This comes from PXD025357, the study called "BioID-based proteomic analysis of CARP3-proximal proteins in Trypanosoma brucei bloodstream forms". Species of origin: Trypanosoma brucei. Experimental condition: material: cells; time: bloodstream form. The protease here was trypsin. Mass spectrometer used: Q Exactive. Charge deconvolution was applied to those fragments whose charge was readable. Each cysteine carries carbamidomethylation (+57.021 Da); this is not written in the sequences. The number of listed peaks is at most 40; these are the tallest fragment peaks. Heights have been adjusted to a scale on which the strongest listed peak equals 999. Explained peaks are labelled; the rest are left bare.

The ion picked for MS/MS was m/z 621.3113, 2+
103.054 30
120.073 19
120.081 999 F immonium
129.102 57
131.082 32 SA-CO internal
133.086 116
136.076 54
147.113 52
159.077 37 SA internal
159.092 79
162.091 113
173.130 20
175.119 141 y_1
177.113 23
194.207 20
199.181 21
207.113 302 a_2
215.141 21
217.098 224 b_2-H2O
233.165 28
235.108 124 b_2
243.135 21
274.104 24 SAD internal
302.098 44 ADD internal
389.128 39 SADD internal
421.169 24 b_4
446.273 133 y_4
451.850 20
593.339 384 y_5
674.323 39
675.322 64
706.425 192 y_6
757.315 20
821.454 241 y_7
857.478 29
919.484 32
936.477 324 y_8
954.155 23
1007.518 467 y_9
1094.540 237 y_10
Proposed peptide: FSADDLFASLR - 0.99
Calculated mass: 1240.6088 Da
Intensity explained: 82%
Cleavages seen: 8 of 10
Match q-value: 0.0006
Order taken from the database: A8-L10